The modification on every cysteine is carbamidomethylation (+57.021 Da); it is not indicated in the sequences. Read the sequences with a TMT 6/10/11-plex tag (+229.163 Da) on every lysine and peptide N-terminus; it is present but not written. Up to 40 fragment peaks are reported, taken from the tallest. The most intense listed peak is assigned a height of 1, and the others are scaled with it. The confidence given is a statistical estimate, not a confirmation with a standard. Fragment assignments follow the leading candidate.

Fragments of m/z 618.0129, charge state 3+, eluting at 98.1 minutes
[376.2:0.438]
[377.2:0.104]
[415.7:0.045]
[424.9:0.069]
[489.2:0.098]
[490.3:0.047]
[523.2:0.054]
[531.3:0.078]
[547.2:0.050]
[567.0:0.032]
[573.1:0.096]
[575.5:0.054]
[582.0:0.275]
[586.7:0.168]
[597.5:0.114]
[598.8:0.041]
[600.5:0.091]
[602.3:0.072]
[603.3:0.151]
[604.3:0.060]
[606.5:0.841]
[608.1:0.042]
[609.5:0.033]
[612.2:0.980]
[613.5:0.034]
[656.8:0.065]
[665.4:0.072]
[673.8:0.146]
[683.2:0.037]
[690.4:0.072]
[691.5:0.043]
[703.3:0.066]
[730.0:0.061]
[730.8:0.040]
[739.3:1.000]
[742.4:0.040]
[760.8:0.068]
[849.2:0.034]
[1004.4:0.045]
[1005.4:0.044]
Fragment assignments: 376.2 y1 | 489.2 y2 | 603.3 y3 | 575.5 y9^2 | 703.3 b5 | 1004.4 b8 | 531.3 b9^2 | 582.0 b10^2 | 739.3 b13^2 | 742.4 b6-18 | 573.1 b10-18^2 or b10-17^2 | 673.8 b12-18^2 or b12-17^2 | 612.2 parent-18^3 | 377.2 y1+i | 604.3 y3+i
Plausible peptides:
  VSGTEGPFGTSNIK	0.99
Mods: only the fixed ones
Mass error: +1.3 ppm
Matched intensity: 62%
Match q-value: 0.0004
Species: Mus musculus

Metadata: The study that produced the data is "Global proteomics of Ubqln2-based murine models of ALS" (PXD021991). Organisms in this study: Homo sapiens and Mus musculus. Recorded for this sample: material: hippocampus; tmt channels: Ubqln2 knockout and wild type littermates mixed; method: TMT10-plex SPS-MS3, Orbitrap Fusion; fraction: 10. Protease for the digest: trypsin. The fragments were produced by CID. The fragment scans are low resolution (about ±0.5 m/z).